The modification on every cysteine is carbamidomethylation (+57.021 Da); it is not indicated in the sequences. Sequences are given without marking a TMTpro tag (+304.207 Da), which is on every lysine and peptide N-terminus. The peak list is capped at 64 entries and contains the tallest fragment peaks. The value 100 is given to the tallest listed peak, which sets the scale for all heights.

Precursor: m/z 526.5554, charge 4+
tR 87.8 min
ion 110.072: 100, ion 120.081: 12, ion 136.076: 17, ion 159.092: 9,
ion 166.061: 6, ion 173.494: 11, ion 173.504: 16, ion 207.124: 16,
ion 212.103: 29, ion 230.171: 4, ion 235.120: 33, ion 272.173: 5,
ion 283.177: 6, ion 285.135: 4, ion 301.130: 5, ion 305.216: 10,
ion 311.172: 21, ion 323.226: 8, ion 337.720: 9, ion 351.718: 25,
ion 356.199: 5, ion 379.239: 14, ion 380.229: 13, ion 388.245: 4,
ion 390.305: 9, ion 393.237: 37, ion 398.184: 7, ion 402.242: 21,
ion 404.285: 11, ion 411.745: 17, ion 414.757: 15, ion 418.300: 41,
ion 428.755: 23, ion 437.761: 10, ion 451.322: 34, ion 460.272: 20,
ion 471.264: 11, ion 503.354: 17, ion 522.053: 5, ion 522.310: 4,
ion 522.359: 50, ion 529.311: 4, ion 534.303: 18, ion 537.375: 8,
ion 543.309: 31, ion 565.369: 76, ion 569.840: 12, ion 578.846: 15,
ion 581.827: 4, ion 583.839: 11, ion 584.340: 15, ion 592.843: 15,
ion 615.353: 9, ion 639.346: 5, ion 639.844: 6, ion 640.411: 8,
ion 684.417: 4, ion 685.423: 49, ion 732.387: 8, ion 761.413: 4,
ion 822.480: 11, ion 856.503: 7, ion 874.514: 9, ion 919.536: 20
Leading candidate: LFHTAPNVPHYAK [99%]
Modifications: only the fixed ones
Formula: C87[13C]14H153N21[15N]4O23
Calculated mass: 2102.1922 Da
Error: +0.1 ppm
Explained intensity: 78%
Bond coverage: 11 of 12
What each peak is: [(451.322, "y(1)"), (522.359, "y(2)"), (685.423, "y(3)"), (822.480, "y(4)"), (411.745, "y(4) 2+"), (919.536, "y(5)"), (460.272, "y(5) 2+"), (615.353, "y(8) 2+"), (418.300, "b(1)"), (565.369, "b(2)"), (351.718, "b(3) 2+"), (402.242, "b(4) 2+"), (874.514, "b(5)"), (437.761, "b(5) 2+"), (543.309, "b(7) 2+"), (592.843, "b(8) 2+"), (761.413, "y(11)-NH3 2+"), (684.417, "b(3)-H2O"), (393.237, "b(4)-H2O 2+"), (856.503, "b(5)-H2O"), (428.755, "b(5)-H2O 2+"), (534.303, "b(7)-H2O 2+"), (583.839, "b(8)-H2O 2+"), (390.305, "a(1)"), (537.375, "a(2)"), (522.053, "parent-H2O 4+"), (207.124, "int(PH-CO)"), (212.103, "int(PN)"), (235.120, "int(PH)"), (285.135, "int(FH)"), (301.130, "int(HY)"), (311.172, "int(PNV)"), (398.184, "int(PHY)"), (110.072, "immonium H"), (120.081, "immonium F"), (136.076, "immonium Y"), (305.216, "intact tag"), (584.340, "b(8)-H2O 2+ isotope")]

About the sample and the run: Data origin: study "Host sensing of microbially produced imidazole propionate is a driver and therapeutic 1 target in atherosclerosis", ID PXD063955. Organism: Mus musculus. Protease: trypsin. Fragment spectra were generated by HCD and measured on Orbitrap Fusion.